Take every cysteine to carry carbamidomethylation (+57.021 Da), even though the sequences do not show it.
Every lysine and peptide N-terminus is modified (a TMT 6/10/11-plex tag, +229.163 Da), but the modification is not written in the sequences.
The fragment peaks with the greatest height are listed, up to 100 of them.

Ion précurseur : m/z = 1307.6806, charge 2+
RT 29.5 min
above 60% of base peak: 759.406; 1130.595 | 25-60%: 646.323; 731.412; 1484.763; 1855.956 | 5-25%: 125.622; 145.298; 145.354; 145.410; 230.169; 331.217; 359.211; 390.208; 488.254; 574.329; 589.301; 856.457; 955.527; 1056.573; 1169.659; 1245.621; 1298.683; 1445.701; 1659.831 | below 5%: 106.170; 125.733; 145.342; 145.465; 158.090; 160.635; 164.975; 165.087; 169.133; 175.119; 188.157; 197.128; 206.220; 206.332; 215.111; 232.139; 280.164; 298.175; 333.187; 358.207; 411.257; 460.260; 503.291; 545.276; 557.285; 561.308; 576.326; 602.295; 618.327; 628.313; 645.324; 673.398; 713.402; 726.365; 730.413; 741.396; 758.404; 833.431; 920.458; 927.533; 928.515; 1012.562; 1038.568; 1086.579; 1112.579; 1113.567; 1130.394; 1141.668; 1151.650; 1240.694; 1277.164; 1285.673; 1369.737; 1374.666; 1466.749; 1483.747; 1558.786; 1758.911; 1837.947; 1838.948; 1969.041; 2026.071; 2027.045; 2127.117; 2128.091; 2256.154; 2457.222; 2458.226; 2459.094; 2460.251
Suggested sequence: EETGLPVTIAEDPLSCVALGTGR (0.99)
Modified residues: only the fixed ones
Molecular formula: C109[13C]4H189N28[15N]O39S
Precursor error: -2.2 ppm
Protein: Cell shape-determining protein MreB (mreB, A0A222EV78)
Precursor neutral mass: 2613.347 Da
Residues whose order the peaks leave open: P13-L14
Fragment annotation: 1130.595: y11; 759.406: b5; 646.323: b4; 731.412: a5; 1855.956: y18; 1484.763: b12; 488.254: b2; 359.211: b1; 955.527: b7; 589.301: b3; 1445.701: y14; 390.208: y4; 230.169: tag ion; 1659.831: y16; 1056.573: b8; 574.329: y6; 1245.621: y12; 1298.683: precursor-H2O++; 1169.659: b9; 856.457: b6; 331.217: a1; 1374.666: y13; 460.260: a2; 503.291: y5; 1369.737: b11; 1558.786: y15; 1240.694: b10; 298.175: int(PVT); 1151.650: b9-H2O; 920.458: y9; 1038.568: b8-H2O; 175.119: y1; 561.308: a3; 628.313: b4-H2O; 927.533: a7; 1113.567: y11-NH3; 2127.117: y21; 833.431: y8; 741.396: b5-H2O; 673.398: y7; 2026.071: y20; 1112.579: y11-H2O; 333.187: y3; 232.139: y2; 618.327: a4; 1466.749: b12-H2O; 169.133: int(PV-CO); 280.164: int(PVT-H2O); 557.285: y11-NH3++; 197.128: int(PV); 1838.948: y18-H2O M+1; 1969.041: y19; 2256.154: y22; 1758.911: y17; 1837.947: y18-H2O; 411.257: int(LPVT); 1141.668: a9; 215.111: y2-NH3; 158.090: y1-NH3

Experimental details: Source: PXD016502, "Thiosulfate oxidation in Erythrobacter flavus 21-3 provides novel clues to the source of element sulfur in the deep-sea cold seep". Sample source (organism): Qipengyuania flava. Conditions of this sample: strain: 21-3; genome: CP032228; material: cells; genotype: wild type; medium: 2216E marine broth in artificial seawater. The enzyme used for digestion was trypsin. MS/MS on Q Exactive Plus, fragmentation by HCD.